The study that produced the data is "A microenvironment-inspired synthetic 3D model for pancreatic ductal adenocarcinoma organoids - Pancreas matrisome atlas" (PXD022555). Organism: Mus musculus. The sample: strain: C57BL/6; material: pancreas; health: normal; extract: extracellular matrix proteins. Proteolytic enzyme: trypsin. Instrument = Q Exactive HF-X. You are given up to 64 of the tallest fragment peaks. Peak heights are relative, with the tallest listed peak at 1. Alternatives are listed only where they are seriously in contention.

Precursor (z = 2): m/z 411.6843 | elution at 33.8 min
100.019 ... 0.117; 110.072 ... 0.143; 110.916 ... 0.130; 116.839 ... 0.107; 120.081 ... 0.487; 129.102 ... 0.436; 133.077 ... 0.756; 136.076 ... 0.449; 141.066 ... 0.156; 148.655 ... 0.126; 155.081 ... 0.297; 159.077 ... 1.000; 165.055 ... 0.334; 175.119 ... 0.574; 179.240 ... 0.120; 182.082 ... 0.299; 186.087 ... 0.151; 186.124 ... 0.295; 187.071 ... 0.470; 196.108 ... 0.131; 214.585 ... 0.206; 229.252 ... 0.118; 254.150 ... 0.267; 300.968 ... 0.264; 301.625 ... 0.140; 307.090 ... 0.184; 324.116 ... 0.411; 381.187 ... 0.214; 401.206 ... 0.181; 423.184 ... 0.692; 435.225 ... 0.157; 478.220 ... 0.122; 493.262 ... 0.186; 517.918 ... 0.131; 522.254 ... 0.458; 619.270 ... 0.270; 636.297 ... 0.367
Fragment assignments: 159.08 (a2), 423.18 (y3), 175.12 (y1), 187.07 (b2), 522.25 (y4), 324.12 (y2), 636.30 (y5), 619.27 (y5-NH3), 307.09 (y2-NH3), 186.09 (int. AN)
Ranked matches:
#1 DANVVC[Methylthio]R (99%)
PTMs: methylthio (MMTS) blocking on C6; Chemical formula: C31H55N11O11S2; Monoisotopic mass: 821.3524 Da; Cleavages seen: 5 of 6; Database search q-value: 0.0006; Neutral mass: 821.354 Da